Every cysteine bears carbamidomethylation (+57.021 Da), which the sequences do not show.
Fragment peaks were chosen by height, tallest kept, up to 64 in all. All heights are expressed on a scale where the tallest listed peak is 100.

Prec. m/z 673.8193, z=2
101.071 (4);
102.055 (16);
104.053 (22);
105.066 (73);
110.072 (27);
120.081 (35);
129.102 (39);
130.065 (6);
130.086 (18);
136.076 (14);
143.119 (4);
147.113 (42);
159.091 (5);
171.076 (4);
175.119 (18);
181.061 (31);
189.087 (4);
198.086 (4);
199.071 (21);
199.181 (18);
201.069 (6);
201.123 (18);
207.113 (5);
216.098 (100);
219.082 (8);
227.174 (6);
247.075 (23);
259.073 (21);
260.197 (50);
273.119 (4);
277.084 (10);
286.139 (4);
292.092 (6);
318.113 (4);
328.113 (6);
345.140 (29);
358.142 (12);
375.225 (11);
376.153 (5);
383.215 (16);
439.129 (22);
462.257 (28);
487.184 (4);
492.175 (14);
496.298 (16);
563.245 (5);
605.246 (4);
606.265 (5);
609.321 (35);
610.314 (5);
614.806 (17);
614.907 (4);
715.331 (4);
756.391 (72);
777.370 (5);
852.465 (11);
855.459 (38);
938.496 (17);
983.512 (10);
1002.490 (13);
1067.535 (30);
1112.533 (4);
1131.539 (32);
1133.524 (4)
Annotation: y1 at 147.113, y2 at 260.197, y3 at 375.225, y4 at 462.257, y5 at 609.321, y6 at 756.391, y7 at 855.459, y8 at 1002.490, y9 at 1131.539, b2 at 216.098, b3 at 345.140, b4 at 492.175, y1-H2O at 129.102, y1-NH3 at 130.086, y8-CH4SO at 938.496, y9-CH4SO at 1067.535, b2-H2O at 198.086, b2-NH3 at 199.071, b3-NH3 at 328.113, EM(+15.99)-H2O internal at 259.073, EM(+15.99) internal at 277.084, EM(+15.99)V-H2O internal at 358.142, EM(+15.99)V internal at 376.153, imm. Q at 101.071, imm. E at 102.055, imm. M at 104.053, imm. F at 120.081
Proposed sequence: SQEM(+15.99)VFFSDLK
Match confidence: 0.99
Precursor mass error: +1.2 ppm; Matched intensity: 63%; Bonds covered: 9 of 10; Protein: Thrombospondin-1 (THBS1, P07996); Location: 1154-1164; Taxon: Homo sapiens; Residues whose order the peaks leave open: S1-Q2

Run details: Origin (species): Homo sapiens. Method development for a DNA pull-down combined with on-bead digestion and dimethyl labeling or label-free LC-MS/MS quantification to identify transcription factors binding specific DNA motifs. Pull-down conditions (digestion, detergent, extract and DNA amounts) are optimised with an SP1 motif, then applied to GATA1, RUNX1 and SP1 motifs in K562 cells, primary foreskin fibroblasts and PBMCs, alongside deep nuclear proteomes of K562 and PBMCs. Experimental condition: material: peripheral blood mononuclear cell nuclear extract; treatment: none (nuclear proteome); extract: nuclear extract, FASP digest; method: label-free, SAX fractionation; fraction: SAX pH 4. Ions fragmented via HCD.